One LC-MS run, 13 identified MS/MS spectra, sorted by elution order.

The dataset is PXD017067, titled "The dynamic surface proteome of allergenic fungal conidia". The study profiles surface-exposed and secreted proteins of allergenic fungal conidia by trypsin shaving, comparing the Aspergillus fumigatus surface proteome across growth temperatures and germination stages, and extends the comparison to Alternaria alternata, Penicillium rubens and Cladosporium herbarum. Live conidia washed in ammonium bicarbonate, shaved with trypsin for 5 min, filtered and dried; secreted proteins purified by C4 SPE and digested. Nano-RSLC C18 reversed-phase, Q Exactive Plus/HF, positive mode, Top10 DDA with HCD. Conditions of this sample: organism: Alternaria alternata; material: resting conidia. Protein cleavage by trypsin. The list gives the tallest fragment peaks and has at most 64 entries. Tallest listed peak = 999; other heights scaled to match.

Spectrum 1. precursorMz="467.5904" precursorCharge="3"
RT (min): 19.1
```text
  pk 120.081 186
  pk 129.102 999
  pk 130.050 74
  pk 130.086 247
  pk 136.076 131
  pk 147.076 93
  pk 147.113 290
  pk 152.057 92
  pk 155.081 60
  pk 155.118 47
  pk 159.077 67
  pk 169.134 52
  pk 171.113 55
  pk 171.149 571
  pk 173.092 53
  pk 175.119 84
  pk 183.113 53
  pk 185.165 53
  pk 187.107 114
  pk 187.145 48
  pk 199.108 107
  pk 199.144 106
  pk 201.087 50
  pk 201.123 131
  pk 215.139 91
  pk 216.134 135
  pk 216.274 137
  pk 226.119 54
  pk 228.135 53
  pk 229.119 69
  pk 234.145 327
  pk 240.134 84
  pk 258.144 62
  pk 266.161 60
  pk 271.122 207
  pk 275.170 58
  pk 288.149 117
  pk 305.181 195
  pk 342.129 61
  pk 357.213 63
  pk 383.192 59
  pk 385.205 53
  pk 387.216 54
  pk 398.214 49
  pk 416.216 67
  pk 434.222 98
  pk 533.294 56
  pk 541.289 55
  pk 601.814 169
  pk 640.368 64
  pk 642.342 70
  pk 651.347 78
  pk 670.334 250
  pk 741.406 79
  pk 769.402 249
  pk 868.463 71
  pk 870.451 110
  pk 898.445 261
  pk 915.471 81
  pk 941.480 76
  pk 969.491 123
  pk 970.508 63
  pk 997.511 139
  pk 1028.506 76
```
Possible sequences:
  VVMRPGVEVEASK - 95%
  VVMRPGEVVEASK - 5%
Mods: none
Precursor mass error: +0.0 ppm
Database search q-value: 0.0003
Annotation, taking the likeliest candidate:
mz,ion
129.102,y1-H2O
130.086,y1-NH3
147.113,y1
171.149,a2
199.144,b2
216.134,y2-H2O
234.145,y2
258.144,y5-H2O 2+
305.181,y3
383.192,int(PGVE)
385.205,int(GVEV)
387.216,int(VMR)
416.216,y4-H2O
434.222,y4
533.294,y5
601.814,y11 2+
642.342,y12-H2O 2+
651.347,y12 2+
868.463,b8
898.445,y9-NH3
915.471,y9

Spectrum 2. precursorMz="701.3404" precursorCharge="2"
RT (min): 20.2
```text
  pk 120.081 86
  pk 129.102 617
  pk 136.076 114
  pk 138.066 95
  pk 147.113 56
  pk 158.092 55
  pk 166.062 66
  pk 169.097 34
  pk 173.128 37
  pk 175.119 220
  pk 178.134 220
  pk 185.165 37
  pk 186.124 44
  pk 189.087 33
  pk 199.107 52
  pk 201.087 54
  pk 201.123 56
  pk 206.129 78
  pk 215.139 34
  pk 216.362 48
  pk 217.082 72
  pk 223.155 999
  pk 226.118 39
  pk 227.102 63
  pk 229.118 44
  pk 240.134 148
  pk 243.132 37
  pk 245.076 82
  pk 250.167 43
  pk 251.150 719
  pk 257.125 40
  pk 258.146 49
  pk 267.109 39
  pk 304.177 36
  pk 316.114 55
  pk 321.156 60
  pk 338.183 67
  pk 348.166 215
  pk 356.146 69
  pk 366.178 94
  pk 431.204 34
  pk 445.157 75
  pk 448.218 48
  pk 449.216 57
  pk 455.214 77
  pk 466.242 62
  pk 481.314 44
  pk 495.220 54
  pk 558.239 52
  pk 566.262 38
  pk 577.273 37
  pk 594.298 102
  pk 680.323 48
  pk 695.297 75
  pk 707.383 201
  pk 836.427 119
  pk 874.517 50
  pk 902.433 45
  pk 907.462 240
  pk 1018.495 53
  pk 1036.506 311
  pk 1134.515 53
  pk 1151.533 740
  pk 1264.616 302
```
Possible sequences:
  HLDEAEIQQYR - 99%
Mods: none
Precursor mass error: -1.6 ppm
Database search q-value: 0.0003
Annotation:
mz,ion
136.076,immonium Y
158.092,y1-NH3
175.119,y1
201.087,int(EA)
201.123,int(LD-CO)
215.139,int(EI-CO)
217.082,int(DE-CO)
223.155,a2
229.118,int(LD)
243.132,int(EI)
245.076,int(DE)
251.150,b2
257.125,int(QQ)
316.114,int(DEA)
321.156,y2-NH3
338.183,y2
348.166,b3-H2O
366.178,b3
445.157,int(DEAE)
449.216,y3-NH3
466.242,y3
495.220,b4
566.262,b5
577.273,y4-NH3
594.298,y4
695.297,b6
707.383,y5
836.427,y6
907.462,y7
1018.495,y8-H2O
1036.506,y8
1134.515,y9-NH3
1151.533,y9
1264.616,y10

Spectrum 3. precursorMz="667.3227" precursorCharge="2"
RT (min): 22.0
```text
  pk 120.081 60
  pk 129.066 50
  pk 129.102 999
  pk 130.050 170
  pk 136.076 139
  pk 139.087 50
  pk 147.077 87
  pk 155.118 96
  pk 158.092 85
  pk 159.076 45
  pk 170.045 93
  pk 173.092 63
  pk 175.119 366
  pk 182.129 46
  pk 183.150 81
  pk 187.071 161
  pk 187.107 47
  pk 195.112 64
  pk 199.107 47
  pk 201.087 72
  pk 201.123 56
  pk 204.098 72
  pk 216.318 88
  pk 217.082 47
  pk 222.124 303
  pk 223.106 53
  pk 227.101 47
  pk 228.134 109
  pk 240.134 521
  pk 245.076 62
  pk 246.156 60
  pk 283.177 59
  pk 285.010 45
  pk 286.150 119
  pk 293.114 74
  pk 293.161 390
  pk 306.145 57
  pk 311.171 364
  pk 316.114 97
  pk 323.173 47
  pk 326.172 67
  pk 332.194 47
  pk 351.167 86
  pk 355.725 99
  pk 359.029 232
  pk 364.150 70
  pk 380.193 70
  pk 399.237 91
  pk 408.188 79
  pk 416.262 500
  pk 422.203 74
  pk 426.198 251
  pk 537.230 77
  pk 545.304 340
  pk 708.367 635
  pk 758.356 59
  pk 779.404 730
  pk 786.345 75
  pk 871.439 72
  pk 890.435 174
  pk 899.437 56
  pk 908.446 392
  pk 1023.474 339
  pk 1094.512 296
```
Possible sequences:
  [Gln->pyro-Glu]-QKADEAYEIGAR - 99%
Mods: cyclisation to pyroglutamate on the N-terminus
Precursor mass error: -0.1 ppm
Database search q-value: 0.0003
Annotation:
mz,ion
129.066,int(GA)
136.076,immonium Y
158.092,y1-NH3
159.076,int(AD-CO)
173.092,int(EA-CO)
175.119,y1
187.071,int(AD)
201.087,int(EA)
217.082,int(DE-CO)
222.124,b2-H2O
223.106,b2-NH3
240.134,b2
245.076,int(DE)
246.156,y2
283.177,a3
286.150,y3-NH3
293.114,int(YE)
293.161,b3-H2O
311.171,b3
316.114,int(ADE)
364.150,int(EAY)
399.237,y4-NH3
408.188,b4-H2O
416.262,y4
426.198,b4
537.230,b5-H2O
545.304,y5
708.367,y6
779.404,y7
890.435,y8-H2O
908.446,y8
1023.474,y9
1094.512,y10

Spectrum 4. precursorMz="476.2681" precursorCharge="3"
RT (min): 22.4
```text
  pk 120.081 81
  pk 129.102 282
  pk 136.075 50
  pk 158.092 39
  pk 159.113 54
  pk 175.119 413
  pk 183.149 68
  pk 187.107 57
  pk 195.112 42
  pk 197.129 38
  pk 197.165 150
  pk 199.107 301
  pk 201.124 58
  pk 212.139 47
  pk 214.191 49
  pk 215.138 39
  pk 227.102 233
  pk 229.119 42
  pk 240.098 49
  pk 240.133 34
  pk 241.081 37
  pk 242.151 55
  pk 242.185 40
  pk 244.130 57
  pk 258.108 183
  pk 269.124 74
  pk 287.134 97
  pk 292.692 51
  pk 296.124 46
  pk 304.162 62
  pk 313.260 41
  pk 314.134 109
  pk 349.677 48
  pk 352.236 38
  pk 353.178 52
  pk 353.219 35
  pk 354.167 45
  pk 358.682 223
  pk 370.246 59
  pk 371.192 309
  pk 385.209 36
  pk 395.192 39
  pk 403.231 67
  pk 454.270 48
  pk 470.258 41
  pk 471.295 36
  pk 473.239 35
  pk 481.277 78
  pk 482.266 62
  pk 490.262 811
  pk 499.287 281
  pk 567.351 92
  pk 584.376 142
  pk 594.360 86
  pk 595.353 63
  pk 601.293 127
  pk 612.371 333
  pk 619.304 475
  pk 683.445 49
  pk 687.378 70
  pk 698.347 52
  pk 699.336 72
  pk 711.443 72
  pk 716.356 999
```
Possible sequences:
  KIQEIVPESVER - 99%
Mods: none
Precursor mass error: -0.2 ppm
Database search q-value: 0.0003
Annotation:
mz,ion
158.092,y1-NH3
159.113,int(SV-CO)
175.119,y1
187.107,int(SV)
197.129,int(VP)
199.107,int(PE-CO)
201.124,int(VE-CO)
214.191,a2
227.102,int(PE)
229.119,int(VE)
240.098,int(QE-H2O)
242.151,int(IQ)
242.185,b2
258.108,int(QE)
287.134,y2-NH3
296.124,int(PES-H2O)
304.162,y2
314.134,int(PES)
349.677,y6-H2O 2+
352.236,b3-H2O
353.219,b3-NH3
358.682,y6 2+
370.246,b3
371.192,int(IQE)
403.231,y3
470.258,int(QEIV)
471.295,a4
473.239,y4-NH3
481.277,b4-H2O
490.262,y4
499.287,b4
584.376,a5
594.360,b5-H2O
601.293,y5-H2O
612.371,b5
619.304,y5
683.445,a6
698.347,y6-H2O
699.336,y6-NH3
711.443,b6
716.356,y6

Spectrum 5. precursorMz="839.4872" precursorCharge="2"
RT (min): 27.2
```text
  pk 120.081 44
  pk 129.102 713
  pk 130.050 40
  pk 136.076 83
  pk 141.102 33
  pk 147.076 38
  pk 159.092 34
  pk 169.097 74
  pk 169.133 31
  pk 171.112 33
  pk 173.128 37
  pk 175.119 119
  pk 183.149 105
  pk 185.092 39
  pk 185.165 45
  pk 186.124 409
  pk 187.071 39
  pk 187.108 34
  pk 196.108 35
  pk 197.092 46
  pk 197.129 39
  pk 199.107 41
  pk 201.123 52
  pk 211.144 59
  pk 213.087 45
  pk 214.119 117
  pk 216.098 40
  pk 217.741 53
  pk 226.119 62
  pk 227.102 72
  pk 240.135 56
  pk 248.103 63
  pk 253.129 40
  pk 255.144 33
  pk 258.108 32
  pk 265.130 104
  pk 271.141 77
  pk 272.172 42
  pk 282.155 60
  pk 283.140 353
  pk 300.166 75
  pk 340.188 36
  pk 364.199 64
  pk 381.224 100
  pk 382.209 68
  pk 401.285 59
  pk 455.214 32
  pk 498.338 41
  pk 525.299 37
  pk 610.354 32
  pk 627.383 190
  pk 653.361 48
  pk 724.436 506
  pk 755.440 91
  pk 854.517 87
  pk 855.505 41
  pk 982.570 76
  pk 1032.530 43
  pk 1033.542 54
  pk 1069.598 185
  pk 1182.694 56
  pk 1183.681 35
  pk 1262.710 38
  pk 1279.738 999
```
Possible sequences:
  VNGKPLSQVQPEILR - 99%
Mods: none
Precursor mass error: +1.5 ppm
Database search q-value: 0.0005
Annotation:
mz,ion
173.128,int(LS-CO)
175.119,y1
183.149,int(PL-CO)
186.124,a2
196.108,b2-H2O
197.092,b2-NH3
199.107,int(PE-CO)
201.123,int(LS)
211.144,int(PL)
214.119,b2
216.098,int(SQ)
226.119,int(QP)
227.102,int(PE)
253.129,b3-H2O
271.141,b3
300.166,int(NGK)
340.188,b7-NH3 2+
381.224,b4-H2O
382.209,b4-NH3
401.285,y3
610.354,y5-NH3
627.383,y5
653.361,int(PLSQVQ)
755.440,y6
854.517,y7
982.570,y8
1069.598,y9
1182.694,y10
1262.710,y11-NH3
1279.738,y11

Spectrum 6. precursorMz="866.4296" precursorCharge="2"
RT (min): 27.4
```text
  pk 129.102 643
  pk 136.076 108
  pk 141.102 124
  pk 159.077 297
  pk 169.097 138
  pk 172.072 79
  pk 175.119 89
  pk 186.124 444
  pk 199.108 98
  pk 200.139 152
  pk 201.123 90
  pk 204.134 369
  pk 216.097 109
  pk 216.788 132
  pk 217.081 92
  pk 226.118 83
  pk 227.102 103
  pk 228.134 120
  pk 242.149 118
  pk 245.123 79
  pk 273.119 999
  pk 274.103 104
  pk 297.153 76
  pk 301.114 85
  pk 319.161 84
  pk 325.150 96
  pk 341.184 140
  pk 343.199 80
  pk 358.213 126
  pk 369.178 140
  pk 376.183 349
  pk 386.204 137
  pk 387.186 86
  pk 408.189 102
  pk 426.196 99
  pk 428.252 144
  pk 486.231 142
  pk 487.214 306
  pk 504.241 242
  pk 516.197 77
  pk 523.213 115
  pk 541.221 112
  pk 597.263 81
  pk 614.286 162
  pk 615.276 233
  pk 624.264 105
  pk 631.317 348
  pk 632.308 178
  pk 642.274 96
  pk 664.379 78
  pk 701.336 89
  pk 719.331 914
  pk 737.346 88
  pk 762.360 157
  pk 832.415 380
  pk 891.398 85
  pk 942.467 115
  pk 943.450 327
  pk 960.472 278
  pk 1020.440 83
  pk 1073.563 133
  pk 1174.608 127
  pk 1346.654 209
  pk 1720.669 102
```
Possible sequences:
  TGNLGDTIQISQQGDGK - 99%
Mods: none
Precursor mass error: +0.7 ppm
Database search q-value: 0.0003
Annotation:
mz,ion
129.102,y1-H2O
159.077,b2
172.072,int(GN)
186.124,y2-H2O
200.139,int(NL-CO)
201.123,int(IS)
204.134,y2
216.097,int(SQ)
217.081,int(DT)
228.134,int(NL)
242.149,int(IQ)
245.123,a3
273.119,b3
274.103,int(GDT)
301.114,int(QGD)
319.161,y3
343.199,int(TIQ)
369.178,b4-NH3
376.183,y4
386.204,b4
387.186,int(LGDT)
426.196,b5-NH3
486.231,y5-H2O
487.214,y5-NH3
504.241,y5
541.221,b6-NH3
614.286,y6-H2O
615.276,y6-NH3
642.274,b7-NH3
719.331,y7
832.415,y8
942.467,y9-H2O
943.450,y9-NH3
960.472,y9
1073.563,y10
1174.608,y11
1346.654,y13

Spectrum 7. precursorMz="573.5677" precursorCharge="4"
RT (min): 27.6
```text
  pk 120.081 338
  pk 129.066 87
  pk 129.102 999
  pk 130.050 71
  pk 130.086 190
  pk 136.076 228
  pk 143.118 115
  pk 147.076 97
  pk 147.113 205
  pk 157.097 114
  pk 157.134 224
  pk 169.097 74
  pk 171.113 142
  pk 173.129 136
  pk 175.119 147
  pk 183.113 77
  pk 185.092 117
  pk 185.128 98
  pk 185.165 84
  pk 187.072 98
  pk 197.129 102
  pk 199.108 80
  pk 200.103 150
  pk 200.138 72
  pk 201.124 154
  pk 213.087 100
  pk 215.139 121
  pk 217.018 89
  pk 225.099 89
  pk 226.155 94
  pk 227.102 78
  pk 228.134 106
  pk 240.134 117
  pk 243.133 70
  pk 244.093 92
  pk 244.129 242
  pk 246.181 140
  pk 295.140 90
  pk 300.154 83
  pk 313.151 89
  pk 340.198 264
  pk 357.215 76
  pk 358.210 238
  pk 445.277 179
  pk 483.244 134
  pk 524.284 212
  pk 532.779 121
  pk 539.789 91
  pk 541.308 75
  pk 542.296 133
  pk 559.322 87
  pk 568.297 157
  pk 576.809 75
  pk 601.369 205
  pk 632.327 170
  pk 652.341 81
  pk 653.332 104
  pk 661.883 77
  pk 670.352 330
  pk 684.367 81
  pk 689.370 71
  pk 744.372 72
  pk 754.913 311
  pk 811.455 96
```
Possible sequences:
  KGATPSQIGEILRDSHGVAQVK - 90%
Mods: none
Precursor mass error: +1.0 ppm
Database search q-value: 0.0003
Annotation:
mz,ion
120.081,b3-H2O 2+
129.102,y1-H2O
130.086,y1-NH3
147.113,y1
169.097,b2-NH3
228.134,b5 2+
240.134,b3-NH3
246.181,y2
295.140,int(PSQ-H2O)
300.154,int(IGE)
313.151,int(PSQ)
340.198,b4-H2O
357.215,y3-NH3
358.210,b4
445.277,y4
524.284,b6-H2O
539.789,y10-H2O 2+
541.308,y15 3+
542.296,b6
601.369,y6
652.341,b7-H2O
661.883,y12 2+
670.352,b7
754.913,y14 2+
811.455,y15 2+

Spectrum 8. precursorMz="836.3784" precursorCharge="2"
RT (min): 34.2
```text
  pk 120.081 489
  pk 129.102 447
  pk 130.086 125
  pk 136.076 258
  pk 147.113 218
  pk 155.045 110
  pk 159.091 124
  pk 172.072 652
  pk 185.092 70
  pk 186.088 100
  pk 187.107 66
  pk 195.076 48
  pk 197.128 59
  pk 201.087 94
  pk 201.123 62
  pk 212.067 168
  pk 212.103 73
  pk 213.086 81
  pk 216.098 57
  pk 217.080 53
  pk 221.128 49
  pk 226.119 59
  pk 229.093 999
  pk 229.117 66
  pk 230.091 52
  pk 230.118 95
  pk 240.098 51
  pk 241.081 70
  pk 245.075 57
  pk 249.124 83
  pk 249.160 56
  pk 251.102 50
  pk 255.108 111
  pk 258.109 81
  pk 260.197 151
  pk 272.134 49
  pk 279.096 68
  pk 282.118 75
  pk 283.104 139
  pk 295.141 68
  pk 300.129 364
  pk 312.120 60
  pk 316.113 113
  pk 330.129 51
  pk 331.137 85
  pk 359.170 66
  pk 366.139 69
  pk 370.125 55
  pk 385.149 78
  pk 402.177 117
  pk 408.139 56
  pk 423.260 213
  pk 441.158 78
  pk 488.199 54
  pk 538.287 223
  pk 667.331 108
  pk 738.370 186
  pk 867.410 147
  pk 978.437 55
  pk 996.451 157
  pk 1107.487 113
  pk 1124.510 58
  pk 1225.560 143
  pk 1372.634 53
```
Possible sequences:
  NGGAFTQEEAEDYLK - 99%
Mods: none
Precursor mass error: -0.1 ppm
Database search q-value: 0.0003
Annotation:
mz,ion
120.081,immonium F
129.102,y1-H2O
130.086,y1-NH3
136.076,immonium Y
147.113,y1
155.045,b2-NH3
172.072,b2
186.088,int(GGA)
201.087,int(EA)
212.067,b3-NH3
217.080,int(ED-CO)
221.128,int(FT-CO)
229.093,b3
240.098,int(QE-H2O)
245.075,int(ED)
249.124,int(FT)
251.102,int(DY-CO)
258.109,int(QE)
260.197,y2
272.134,a4
279.096,int(DY)
282.118,b4-H2O
283.104,b4-NH3
300.129,b4
312.120,int(EEA-H2O)
316.113,int(AED)
330.129,int(EEA)
408.139,int(EDY)
423.260,y3
488.199,int(TQEE)
538.287,y4
667.331,y5
738.370,y6
867.410,y7
978.437,y8-H2O
996.451,y8
1107.487,y9-NH3
1124.510,y9
1225.560,y10
1372.634,y11

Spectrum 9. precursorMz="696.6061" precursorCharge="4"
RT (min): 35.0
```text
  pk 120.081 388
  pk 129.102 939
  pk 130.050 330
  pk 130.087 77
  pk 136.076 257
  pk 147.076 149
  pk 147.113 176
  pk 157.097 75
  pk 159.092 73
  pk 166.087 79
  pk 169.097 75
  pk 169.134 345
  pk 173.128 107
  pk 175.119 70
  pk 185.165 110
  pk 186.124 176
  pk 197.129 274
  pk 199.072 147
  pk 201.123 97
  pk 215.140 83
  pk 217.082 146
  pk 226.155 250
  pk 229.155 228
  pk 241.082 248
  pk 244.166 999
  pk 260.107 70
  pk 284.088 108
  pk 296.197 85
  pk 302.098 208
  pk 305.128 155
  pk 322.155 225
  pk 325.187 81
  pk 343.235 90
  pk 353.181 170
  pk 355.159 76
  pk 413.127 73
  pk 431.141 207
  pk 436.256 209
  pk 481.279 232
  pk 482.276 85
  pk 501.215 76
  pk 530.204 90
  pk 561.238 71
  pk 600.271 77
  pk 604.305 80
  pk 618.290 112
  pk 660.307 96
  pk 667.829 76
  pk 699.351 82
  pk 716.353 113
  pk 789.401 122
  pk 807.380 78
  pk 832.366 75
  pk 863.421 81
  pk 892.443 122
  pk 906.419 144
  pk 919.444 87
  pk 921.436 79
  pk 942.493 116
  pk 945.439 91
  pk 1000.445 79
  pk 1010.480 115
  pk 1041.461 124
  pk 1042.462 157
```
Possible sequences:
  [Acetyl]-SEGDVKPPSAPVVAEAHQVDTFHVPK - 90%
Mods: acetylation on the N-terminus
Precursor mass error: +1.0 ppm
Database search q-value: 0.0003
Annotation:
mz,ion
120.081,immonium F
129.102,y1-H2O
130.050,b1
130.087,y1-NH3
147.113,y1
226.155,y2-H2O
241.082,b2-H2O
244.166,y2
284.088,int(EGD-H2O)
296.197,int(PVV)
302.098,int(EGD)
343.235,y3
353.181,int(PPSA)
413.127,b4-H2O
431.141,b4
530.204,b5
604.305,y10 2+
789.401,y14 2+
921.436,b9-H2O
942.493,y8
1010.480,b10

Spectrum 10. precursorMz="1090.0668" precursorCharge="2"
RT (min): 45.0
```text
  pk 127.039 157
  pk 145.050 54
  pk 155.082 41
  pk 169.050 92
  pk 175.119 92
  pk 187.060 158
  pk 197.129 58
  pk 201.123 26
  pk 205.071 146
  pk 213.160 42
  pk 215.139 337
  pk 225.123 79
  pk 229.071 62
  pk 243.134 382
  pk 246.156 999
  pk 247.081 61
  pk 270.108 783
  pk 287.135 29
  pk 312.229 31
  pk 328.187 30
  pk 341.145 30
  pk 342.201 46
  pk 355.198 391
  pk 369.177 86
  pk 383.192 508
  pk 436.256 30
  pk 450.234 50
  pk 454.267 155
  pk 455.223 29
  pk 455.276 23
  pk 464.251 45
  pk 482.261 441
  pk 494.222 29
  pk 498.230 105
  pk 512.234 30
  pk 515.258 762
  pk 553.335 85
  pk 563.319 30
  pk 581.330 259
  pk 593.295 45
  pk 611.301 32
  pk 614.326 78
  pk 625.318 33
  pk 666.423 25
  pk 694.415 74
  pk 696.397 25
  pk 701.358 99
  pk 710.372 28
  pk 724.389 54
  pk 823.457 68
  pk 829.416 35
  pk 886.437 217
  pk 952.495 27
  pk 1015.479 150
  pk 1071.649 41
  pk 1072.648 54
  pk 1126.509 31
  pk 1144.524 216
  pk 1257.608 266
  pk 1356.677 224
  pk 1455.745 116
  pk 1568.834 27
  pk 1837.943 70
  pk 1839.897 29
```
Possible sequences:
  ELVPGDIVVIEEGQSVPGDAR - 99%
Mods: none
Precursor mass error: +1.0 ppm
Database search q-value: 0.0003
Annotation:
mz,ion
155.082,int(PG)
175.119,y1
197.129,int(VP)
213.160,int(LV)
215.139,a2
225.123,b2-H2O
243.134,b2
246.156,y2
270.108,int(PGD)
312.229,int(IVV)
328.187,int(DIV)
341.145,int(PGDA)
342.201,b3
369.177,int(VPGD)
383.192,int(PGDI)
482.261,int(PGDIV)
498.230,y5-NH3
515.258,y5
581.330,int(PGDIVV)
593.295,b6-H2O
611.301,b6
614.326,y6
696.397,a7
701.358,y7
724.389,b7
823.457,b8
829.416,y8
886.437,y9
1015.479,y10
1126.509,y11-H2O
1144.524,y11
1257.608,y12
1356.677,y13
1455.745,y14
1568.834,y15
1837.943,y18

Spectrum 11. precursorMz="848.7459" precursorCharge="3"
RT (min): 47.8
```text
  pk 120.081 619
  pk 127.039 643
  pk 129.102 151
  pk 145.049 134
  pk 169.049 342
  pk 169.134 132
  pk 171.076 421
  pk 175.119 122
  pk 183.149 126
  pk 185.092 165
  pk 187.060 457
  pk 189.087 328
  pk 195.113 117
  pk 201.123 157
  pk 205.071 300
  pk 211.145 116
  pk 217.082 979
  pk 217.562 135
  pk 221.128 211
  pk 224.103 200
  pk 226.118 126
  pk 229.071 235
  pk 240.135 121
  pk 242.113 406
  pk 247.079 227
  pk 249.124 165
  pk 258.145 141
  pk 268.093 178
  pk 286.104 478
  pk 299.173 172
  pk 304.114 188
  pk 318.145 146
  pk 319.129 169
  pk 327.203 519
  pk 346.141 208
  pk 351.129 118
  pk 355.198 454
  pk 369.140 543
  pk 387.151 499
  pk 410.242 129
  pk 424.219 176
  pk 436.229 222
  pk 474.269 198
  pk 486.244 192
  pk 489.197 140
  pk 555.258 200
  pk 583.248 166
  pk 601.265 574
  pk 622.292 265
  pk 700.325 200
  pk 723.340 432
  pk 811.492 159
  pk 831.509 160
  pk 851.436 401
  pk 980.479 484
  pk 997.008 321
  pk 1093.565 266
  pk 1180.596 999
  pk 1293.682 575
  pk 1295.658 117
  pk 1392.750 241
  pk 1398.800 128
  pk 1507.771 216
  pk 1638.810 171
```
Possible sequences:
  TDSTFPSGLMDVISIEKTGENFR - 99%
Mods: none
Precursor mass error: -2.2 ppm
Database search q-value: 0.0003
Annotation:
mz,ion
120.081,immonium F
175.119,y1
185.092,int(PS)
189.087,a2
201.123,int(IS)
217.082,b2
221.128,int(TF-CO)
224.103,int(PSG-H2O)
240.135,int(EK-H2O)
242.113,int(PSG)
249.124,int(TF)
258.145,int(EK)
286.104,b3-H2O
304.114,b3
346.141,int(MDV)
355.198,int(PSGL)
387.151,b4-H2O
436.229,y3
601.265,int(PSGLMD)
622.292,y5
723.340,y6
851.436,y7
980.479,y8
997.008,y18 2+
1093.565,y9
1180.596,y10
1293.682,y11
1392.750,y12
1507.771,y13
1638.810,y14

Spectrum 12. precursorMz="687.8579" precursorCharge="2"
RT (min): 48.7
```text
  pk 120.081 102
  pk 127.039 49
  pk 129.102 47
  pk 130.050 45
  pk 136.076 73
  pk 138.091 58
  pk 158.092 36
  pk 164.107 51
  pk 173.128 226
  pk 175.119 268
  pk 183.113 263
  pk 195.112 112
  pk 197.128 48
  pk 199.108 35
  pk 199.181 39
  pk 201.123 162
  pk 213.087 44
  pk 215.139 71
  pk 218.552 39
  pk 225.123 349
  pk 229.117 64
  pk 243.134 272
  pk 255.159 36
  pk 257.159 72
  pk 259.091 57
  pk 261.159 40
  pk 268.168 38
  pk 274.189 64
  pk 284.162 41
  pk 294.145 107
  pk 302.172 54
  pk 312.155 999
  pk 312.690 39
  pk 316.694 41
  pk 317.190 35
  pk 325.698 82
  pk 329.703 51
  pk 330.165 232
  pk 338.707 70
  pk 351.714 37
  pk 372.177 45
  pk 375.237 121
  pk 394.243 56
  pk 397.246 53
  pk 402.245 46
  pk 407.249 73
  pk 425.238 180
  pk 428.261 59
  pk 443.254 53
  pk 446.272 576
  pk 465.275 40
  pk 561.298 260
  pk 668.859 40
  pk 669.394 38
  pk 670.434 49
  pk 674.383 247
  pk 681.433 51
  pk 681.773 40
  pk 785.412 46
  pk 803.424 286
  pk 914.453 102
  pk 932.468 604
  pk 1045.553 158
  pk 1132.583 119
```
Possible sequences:
  [Acetyl]-SLSIEELDATVR - 99%
Mods: acetylation on the N-terminus
Precursor mass error: -1.9 ppm
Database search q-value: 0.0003
Annotation:
mz,ion
130.050,b1
158.092,y1-NH3
173.128,int(LS-CO)
175.119,y1
183.113,int(LS-H2O)
201.123,int(LS)
215.139,a2
225.123,b2-H2O
229.117,int(LD)
243.134,b2
257.159,y2-NH3
259.091,int(EE)
274.189,y2
302.172,a3
312.155,b3-H2O
330.165,b3
372.177,int(IEE)
375.237,y3
425.238,b4-H2O
428.261,y4-H2O
443.254,b4
446.272,y4
561.298,y5
674.383,y6
785.412,y7-H2O
803.424,y7
914.453,y8-H2O
932.468,y8
1045.553,y9
1132.583,y10

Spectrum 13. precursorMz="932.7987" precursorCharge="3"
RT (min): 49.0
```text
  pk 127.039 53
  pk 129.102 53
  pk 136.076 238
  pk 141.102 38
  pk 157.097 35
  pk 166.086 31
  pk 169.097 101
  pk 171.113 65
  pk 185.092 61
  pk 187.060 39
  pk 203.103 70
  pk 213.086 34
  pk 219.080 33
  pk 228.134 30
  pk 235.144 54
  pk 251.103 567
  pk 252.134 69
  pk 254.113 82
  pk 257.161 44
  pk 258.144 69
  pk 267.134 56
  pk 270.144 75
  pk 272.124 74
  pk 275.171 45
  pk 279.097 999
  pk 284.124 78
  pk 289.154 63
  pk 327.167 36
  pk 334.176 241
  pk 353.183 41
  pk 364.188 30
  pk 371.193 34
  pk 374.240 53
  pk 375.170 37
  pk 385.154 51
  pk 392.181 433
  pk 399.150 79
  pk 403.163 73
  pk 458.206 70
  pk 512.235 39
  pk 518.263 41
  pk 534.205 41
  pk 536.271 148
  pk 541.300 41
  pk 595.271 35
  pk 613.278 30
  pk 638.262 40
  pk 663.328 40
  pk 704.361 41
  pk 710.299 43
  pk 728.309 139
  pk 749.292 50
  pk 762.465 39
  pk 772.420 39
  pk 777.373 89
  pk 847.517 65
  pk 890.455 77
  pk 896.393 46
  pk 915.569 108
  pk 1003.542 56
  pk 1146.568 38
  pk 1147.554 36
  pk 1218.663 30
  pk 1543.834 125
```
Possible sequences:
  DYLLPSSMMSQPDLSKIINSSDVQK - 90%
Mods: none
Precursor mass error: +0.8 ppm
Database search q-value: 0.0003
Annotation:
mz,ion
129.102,y1-H2O
136.076,immonium Y
157.097,int(PS-CO)
185.092,int(PS)
213.086,int(PD)
219.080,int(SM)
228.134,int(IN)
251.103,a2
254.113,int(PSS-H2O)
257.161,y2-H2O
258.144,y2-NH3
272.124,int(PSS)
275.171,y2
279.097,b2
364.188,a3
374.240,y3
392.181,b3
403.163,int(PSSM)
534.205,int(PSSMM)
541.300,int(PDLSK)
663.328,y6
772.420,y14 2+
777.373,y7
890.455,y8
1003.542,y9
1146.568,y21 2+
1218.663,y11
1543.834,y14